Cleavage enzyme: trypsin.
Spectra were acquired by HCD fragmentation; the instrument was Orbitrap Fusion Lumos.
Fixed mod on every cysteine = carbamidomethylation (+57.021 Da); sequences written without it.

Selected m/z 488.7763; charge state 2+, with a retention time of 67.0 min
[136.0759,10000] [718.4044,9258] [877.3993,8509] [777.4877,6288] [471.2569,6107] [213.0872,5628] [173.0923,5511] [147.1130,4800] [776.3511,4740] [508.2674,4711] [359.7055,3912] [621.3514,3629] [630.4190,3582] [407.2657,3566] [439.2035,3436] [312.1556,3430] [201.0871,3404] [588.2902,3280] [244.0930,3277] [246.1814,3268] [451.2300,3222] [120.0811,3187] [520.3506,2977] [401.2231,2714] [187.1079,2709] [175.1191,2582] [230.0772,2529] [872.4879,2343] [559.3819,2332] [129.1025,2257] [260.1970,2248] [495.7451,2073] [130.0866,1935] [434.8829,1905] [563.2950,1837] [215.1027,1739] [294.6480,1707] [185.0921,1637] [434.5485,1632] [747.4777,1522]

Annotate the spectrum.
y1 147.1130
y2 260.1970
y3 407.2657
y4 520.3506
y6 747.4777
b2 230.0772
y1-H2O 129.1025
y1-NH3 130.0866
immonium F 120.0811

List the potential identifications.
NDNILFLK
Probability correct: 0.99
Probable second peptide in the scan: YPDVITGMHFER [z=3] - y1 175.1191, y3 451.2300, y4 588.2902, y6 776.3511, y7 877.3993